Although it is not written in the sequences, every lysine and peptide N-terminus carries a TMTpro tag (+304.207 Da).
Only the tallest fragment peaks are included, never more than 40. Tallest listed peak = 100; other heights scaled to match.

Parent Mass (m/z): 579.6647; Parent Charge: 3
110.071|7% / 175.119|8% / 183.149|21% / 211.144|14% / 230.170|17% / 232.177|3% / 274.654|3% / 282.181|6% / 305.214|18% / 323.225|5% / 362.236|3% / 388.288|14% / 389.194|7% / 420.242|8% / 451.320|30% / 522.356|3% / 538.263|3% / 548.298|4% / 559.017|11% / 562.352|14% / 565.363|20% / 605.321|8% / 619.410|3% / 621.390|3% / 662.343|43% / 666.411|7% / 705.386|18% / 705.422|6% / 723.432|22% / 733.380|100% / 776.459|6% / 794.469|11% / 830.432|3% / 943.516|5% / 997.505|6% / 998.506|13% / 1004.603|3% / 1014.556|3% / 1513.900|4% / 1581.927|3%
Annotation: b5 733.380 | b4 662.343 | y1 451.320 | y4 723.432 | internal PL-CO 183.149 | y2 565.363 | intact tag 305.214 | a5 705.386 | internal PL 211.144 | y5 794.469 | b1 420.242 | b3 605.321 | y3 666.411 | y5-H2O 776.459 | internal APL 282.181 | y4-H2O 705.422 | b7 943.516 | b2 548.298 | b6 830.432 | b8 1014.556 | y7 1004.603
Proposed peptide: DQGGAPLAGTNK - confident
Chemical formula: C62[13C]14H127N17[15N]4O24; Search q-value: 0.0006; From protein: Fructose-bisphosphate aldolase B (Aldob, Q91Y97); Residues: 110-121; Species: Mus musculus; Precursor neutral mass: 1735.972 Da; Order taken from the database: none

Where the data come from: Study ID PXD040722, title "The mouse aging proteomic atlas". Material from Mus musculus was analysed. Sample details: strain: C57BL/6J; genotype: wild type; mixed in run: ages 6, 15, 24 and 30 months. Digestion enzyme: trypsin. What were the spectra measured on? Orbitrap Fusion Lumos.